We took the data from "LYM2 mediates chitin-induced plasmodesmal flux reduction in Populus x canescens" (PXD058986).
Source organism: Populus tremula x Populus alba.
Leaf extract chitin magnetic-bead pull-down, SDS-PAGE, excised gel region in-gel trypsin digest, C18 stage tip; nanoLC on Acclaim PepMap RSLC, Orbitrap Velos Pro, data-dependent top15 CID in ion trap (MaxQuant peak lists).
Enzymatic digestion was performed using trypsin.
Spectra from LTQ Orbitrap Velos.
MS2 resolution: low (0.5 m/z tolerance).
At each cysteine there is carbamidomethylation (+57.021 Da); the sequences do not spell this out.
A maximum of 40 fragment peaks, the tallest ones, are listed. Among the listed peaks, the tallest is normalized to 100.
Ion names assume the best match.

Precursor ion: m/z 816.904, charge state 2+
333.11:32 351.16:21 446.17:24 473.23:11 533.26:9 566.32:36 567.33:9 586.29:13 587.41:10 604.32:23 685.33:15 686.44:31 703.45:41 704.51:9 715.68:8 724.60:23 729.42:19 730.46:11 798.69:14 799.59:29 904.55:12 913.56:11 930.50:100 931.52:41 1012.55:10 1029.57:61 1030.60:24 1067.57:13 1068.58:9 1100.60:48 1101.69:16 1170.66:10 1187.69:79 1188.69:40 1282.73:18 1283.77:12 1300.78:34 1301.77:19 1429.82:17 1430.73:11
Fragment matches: 333.11 b3, 351.16 y3, 446.17 b4, 533.26 b5, 566.32 y5, 567.33 y5 M+1, 586.29 b6-H2O, 604.32 b6, 685.33 b7-H2O, 686.44 b7-NH3, 703.45 b7, 704.51 b7 M+1, 724.60 y13²⁺, 729.42 y6, 730.46 y6 M+1, 799.59 b8-H2O or y7-NH3, 904.55 b9, 913.56 y8-NH3, 930.50 y8, 931.52 y8 M+1, 1012.55 y9-NH3, 1029.57 y9, 1030.60 y9 M+1, 1067.57 b10, 1068.58 b10 M+1, 1100.60 y10, 1101.69 y10 M+1, 1170.66 y11-NH3, 1187.69 y11, 1188.69 y11 M+1, 1282.73 b12, 1283.77 b12 M+1, 1300.78 y12, 1301.77 y12 M+1, 1429.82 b13, 1430.73 b13 M+1
Likeliest peptide: NAFLSAVNSYSQFGK (very strong, 99%)
PTMs: none
Theoretical neutral mass: 1631.7944 Da
Intensity explained: 96%
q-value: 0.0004
Precursor neutral mass: 1631.793 Da
Order taken from the database: N1-A2, N8-S9, S11-Q12, G14-K15